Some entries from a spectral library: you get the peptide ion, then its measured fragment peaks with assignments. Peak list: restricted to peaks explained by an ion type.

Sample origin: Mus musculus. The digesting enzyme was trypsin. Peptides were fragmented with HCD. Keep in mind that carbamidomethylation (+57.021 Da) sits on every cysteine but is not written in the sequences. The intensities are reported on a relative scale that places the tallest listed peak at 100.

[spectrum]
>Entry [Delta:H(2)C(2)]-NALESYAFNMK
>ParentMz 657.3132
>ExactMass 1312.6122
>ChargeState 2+
       MZ Rel. Int.       ion
  113.071        29        a1
  120.081        36 F immonium
  129.102         8    y1-H2O
  130.087         3    y1-NH3
  136.075         9 Y immonium
  141.066        13        b1
  147.113         9        y1
  157.133         2 internal AL-CO
  184.108        66        a2
  185.130         2 internal AL
  195.077         2    b2-NH3
  212.103       100        b2
  215.139         4 internal LE-CO
  219.115         2 internal AF
  235.110         2 internal YA
  243.135         3 internal LE
  251.104         4 internal SY
  262.120         5 internal FN
  278.153         7        y2
  297.192        13        a3
  304.127         1 internal SYA-H2O
  308.161         2    b3-NH3
  322.140         4 internal SYA
  325.186        10        b3
  333.156         4 internal AFN
  362.135         5 internal ESY-H2O
  375.169         7    y3-NH3
  380.146         2 internal ESY
  382.174         2 internal YAF
  392.195        19        y3
  451.184         3 internal ESYA
  454.230         3        b4
  469.206         2 internal SYAF
  522.236         5    y4-NH3
  539.264        16        y4
  593.280         3    y5-NH3
  610.302        13        y5
  773.364        10        y6
  860.398        25        y7
  971.429         9    y8-H2O
  989.440        28        y8
 1102.529        12        y9
 1150.489         2   b10-NH3
Certainty: very likely, 85%